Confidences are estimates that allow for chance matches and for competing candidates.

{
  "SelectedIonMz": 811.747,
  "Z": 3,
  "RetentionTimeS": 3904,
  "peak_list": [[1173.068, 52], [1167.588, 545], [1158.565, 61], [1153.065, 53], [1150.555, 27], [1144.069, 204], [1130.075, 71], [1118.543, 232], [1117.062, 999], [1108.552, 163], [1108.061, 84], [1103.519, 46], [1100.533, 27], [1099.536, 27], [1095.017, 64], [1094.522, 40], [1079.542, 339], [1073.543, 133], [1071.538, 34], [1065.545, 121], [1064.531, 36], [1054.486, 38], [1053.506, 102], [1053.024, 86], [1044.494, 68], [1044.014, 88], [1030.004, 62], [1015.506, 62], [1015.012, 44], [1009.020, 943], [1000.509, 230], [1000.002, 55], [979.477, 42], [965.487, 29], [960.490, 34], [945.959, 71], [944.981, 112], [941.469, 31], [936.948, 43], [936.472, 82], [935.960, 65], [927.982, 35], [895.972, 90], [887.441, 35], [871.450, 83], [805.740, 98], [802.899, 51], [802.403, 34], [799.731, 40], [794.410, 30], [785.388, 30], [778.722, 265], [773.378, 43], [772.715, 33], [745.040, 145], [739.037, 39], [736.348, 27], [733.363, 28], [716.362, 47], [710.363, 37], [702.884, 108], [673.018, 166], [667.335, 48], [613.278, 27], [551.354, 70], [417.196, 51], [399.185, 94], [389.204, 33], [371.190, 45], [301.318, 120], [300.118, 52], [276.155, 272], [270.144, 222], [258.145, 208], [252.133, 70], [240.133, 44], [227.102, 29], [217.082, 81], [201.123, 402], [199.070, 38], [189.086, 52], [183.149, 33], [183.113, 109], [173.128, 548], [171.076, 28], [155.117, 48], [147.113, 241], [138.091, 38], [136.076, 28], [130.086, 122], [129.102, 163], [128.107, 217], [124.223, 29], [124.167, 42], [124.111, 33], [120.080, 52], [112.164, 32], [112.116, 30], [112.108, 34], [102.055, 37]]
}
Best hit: VTSEPEAVSERREIQGLFEEK, high, 99%
Modifications: none
Monoisotopic mass: 2432.2183 Da
Matched intensity: 68%
Backbone bonds with an ion: 10 of 20
Protein: Microtubule-associated protein 2 (Map2, P20357)
Protein positions: 518-538
Observed mass: 2432.219 Da
What each peak is:
| m/z | ion |
|---|---|
| 102.055 | imm(E) |
| 120.080 | imm(F) |
| 129.102 | y1-H2O |
| 130.086 | y1-NH3 |
| 147.113 | y1 |
| 171.076 | int TS-H2O |
| 173.128 | a2 |
| 183.113 | b2-H2O |
| 189.086 | int TS |
| 199.070 | int SE-H2O |
| 201.123 | b2 |
| 217.082 | int SE |
| 227.102 | int EP |
| 258.145 | y2-H2O |
| 270.144 | b3-H2O |
| 276.155 | y2 |
| 371.190 | int EIQ |
| 389.204 | a4 |
| 399.185 | b4-H2O |
| 417.196 | b4 |
| 702.884 | y11++ |
| 745.040 | y19+++ |
| 778.722 | y20+++ |
| 802.403 | y13-NH3++ |
| 802.899 | y13-NH3++ iso1 |
| 805.740 | parent-H2O+++ |
| 895.972 | y15++ |
| 960.490 | y16++ |
| 1000.509 | y17-NH3++ |
| 1009.020 | y17++ |
| 1015.012 | b18++ |
| 1015.506 | b18++ iso1 |
| 1064.531 | y18-H2O++ |
| 1073.543 | y18++ |
| 1079.542 | b19++ |
| 1108.061 | y19-H2O++ |
| 1108.552 | y19-NH3++ |
| 1117.062 | y19++ |
| 1144.069 | b20++ |
| 1167.588 | y20++ |

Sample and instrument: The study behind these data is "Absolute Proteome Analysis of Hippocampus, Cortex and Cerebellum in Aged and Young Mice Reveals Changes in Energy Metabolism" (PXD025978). Source organism: Mus musculus. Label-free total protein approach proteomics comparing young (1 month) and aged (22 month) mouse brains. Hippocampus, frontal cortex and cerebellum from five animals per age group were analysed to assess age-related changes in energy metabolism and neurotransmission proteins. Peptides were generated by digestion with trypsin. Instrument and fragmentation method: Q Exactive HF, HCD.